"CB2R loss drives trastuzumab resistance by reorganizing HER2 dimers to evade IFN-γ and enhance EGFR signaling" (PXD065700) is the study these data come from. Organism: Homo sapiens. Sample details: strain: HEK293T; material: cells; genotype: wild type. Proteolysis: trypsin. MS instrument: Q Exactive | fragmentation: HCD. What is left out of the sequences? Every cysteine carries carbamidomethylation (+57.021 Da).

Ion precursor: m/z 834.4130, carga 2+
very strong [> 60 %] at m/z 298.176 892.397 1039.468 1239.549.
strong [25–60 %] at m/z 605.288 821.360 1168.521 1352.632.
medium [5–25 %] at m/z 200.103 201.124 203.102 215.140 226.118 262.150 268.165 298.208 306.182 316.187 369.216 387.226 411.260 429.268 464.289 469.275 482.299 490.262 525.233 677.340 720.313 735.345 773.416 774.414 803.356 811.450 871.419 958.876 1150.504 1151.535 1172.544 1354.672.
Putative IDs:
1. TTILAEFATDDEVSR | 0.99
Mods: none | Molecular formula: C71H114N18O28 | Precursor error: +3.9 ppm | Share of listed intensity explained: 73% | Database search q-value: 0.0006
Peak assignments:
m/z 203.102: b(2)
m/z 215.140: int. TI
m/z 262.150: y(2)
m/z 298.176: b(3)-H2O
m/z 316.187: b(3)
m/z 411.260: b(4)-H2O
m/z 429.268: b(4)
m/z 482.299: b(5)-H2O
m/z 490.262: y(4)
m/z 605.288: y(5)
m/z 720.313: y(6)
m/z 803.356: y(7)-H2O
m/z 821.360: y(7)
m/z 892.397: y(8)
m/z 1039.468: y(9)
m/z 1150.504: y(10)-H2O
m/z 1168.521: y(10)
m/z 1239.549: y(11)
m/z 1352.632: y(12)